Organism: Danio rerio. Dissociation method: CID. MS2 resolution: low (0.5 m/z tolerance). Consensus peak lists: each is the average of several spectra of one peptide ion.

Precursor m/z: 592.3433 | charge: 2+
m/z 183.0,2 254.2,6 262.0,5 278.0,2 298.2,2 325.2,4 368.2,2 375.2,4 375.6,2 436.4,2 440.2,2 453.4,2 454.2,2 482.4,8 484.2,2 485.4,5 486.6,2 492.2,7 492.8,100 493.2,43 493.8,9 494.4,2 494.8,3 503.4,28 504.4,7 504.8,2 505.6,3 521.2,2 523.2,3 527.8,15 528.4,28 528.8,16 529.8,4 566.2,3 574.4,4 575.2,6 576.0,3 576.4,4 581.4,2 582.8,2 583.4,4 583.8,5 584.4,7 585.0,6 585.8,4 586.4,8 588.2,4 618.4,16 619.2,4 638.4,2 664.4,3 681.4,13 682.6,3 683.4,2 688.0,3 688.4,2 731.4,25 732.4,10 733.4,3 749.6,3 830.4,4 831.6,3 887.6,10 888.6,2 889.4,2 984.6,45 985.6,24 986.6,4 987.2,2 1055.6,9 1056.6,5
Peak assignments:
375.2 y3
503.4 y4
618.4 y5
731.4 y6
887.6 y8
984.6 y9
492.8 y9(2+)
1055.6 y10
528.4 y10(2+)
453.4 b5
681.4 b7
485.4 y4-18
664.4 b7-17
583.4 parent-18(2+)
504.4 y4 13C
682.6 b7 13C
732.4 y6 13C
888.6 y8 13C
985.6 y9 13C
1056.6 y10 13C
Peptide candidates:
1) KAPGVLDQISR [high]
Modifications: none | Chemical formula: C51H90N16O16 | Calculated mass: 1182.6721 Da | Intensity explained: 59% | Bonds covered: 7 of 10 | Order taken from the database: G4-V5, I9-R11